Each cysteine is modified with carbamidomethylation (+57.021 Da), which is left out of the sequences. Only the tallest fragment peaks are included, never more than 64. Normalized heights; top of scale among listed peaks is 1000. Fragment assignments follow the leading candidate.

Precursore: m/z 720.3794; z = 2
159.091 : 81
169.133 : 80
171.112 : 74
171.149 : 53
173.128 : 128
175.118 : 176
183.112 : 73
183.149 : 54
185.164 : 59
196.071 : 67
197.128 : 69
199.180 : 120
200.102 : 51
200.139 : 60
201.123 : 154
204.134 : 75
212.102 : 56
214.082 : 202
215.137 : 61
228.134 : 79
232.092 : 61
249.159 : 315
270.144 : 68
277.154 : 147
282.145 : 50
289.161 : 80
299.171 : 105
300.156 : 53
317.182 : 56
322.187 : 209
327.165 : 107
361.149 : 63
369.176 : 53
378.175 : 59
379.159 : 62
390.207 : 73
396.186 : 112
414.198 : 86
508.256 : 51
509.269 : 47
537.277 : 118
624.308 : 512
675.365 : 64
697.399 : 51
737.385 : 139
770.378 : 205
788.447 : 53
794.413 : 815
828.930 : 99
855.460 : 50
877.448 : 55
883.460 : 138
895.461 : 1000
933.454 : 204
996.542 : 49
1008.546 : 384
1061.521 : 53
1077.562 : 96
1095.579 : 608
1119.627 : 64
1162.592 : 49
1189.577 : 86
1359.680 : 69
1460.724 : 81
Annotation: 175.12 y1 | 289.16 y3 | 390.21 y4 | 537.28 y5 | 624.31 y6 | 737.39 y7 | 794.41 y8 | 895.46 y9 | 1008.55 y10 | 1095.58 y11 | 232.09 b3 | 877.45 y9-H2O | 1077.56 y11-H2O | 214.08 b3-H2O | 327.17 b4-H2O | 414.20 b5-H2O | 171.11 internal-GI | 173.13 internal-SL-CO | 183.11 internal-SL-H2O | 197.13 internal-LT-H2O | 201.12 internal-SL | 215.14 internal-LT
Peptide call: GSSLSLTGISFTGGR [0.99]
Formula: C61H102N18O22 | Theoretical neutral mass: 1438.7416 Da | Precursor error: +1.8 ppm | Backbone bonds with an ion: 11 of 14 | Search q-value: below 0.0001 | From protein: Uncharacterized protein (PTTT1_LOCUS29582, A0A8J9TPW9) | Protein positions: 160-174 | Taxon: Phaeodactylum tricornutum | Measured neutral mass: 1438.744 Da | Order not fixed by the main ion series: G1-S3

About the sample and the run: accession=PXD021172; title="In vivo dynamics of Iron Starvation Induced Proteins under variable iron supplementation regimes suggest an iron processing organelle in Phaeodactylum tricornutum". Sample species: Phaeodactylum tricornutum. Conditions of this sample: material: cells. Proteolysis: trypsin. Recorded on Q Exactive Plus.